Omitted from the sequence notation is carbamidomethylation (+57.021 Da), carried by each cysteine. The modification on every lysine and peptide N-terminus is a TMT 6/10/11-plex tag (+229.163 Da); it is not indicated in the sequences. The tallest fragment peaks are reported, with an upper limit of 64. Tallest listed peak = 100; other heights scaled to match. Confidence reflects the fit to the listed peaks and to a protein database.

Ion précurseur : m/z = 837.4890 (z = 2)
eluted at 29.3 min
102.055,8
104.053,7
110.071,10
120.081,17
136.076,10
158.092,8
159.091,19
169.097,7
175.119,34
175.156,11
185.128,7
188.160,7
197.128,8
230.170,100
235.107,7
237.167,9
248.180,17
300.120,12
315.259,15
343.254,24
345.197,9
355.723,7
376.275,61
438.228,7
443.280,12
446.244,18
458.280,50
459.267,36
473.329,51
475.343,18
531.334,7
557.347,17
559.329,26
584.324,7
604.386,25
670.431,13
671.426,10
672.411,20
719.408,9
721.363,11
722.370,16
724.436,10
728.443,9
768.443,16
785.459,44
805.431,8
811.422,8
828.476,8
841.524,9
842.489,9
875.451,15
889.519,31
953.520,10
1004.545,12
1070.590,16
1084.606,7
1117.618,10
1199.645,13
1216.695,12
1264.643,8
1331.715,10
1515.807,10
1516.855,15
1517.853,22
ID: IDVLDGLDEVK, very strong
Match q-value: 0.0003 | From protein: Adenylosuccinate synthetase (purA, A0A222EXI6) | Position in protein: 331-341
Peak annotations: 102.06 immonium E, 230.17 cleaved tag, 315.26 a_1, 343.25 b_1, 376.28 y_1, 458.28 b_2, 475.34 y_2, 557.35 b_3, 604.39 y_3, 670.43 b_4, 719.41 y_4, 785.46 b_5, 828.48 prec-H2O^2, 889.52 y_6, 1004.55 y_7, 1070.59 b_8, 1216.70 y_9, 1331.72 y_10

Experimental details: Species of origin: Qipengyuania flava. Sample conditions: strain: 21-3; genome: CP032228; material: cells; genotype: wild type; medium: 2216E marine broth in artificial seawater. Digested with trypsin. Spectra from Q Exactive Plus, fragmentation method HCD.